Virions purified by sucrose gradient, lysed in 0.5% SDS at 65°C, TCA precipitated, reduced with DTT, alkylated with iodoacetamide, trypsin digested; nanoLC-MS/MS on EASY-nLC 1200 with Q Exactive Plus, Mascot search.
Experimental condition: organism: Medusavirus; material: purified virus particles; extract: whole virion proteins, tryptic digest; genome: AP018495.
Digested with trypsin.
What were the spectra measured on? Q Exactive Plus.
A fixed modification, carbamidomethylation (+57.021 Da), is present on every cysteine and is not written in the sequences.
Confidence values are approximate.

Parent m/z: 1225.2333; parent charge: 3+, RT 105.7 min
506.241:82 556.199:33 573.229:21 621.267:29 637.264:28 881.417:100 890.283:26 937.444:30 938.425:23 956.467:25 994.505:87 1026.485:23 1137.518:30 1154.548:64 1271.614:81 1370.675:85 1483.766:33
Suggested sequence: SGEANNPATLAQPGDMCEMTLLLNYVFLDAMER via the M+2 peak
ID confidence: 0.90
PTMs: only the fixed ones | Matched intensity: 69% | Measured neutral mass: 3672.678 Da (M+2 peak)
Fragment assignments:
506.241 → y4
556.199 → b6-NH3
573.229 → b6
621.267 → y5
881.417 → y7
937.444 → b10-H2O
938.425 → b10-NH3
1026.485 → b11
1137.518 → b12-NH3
1154.548 → b12
1370.675 → y11
1483.766 → y12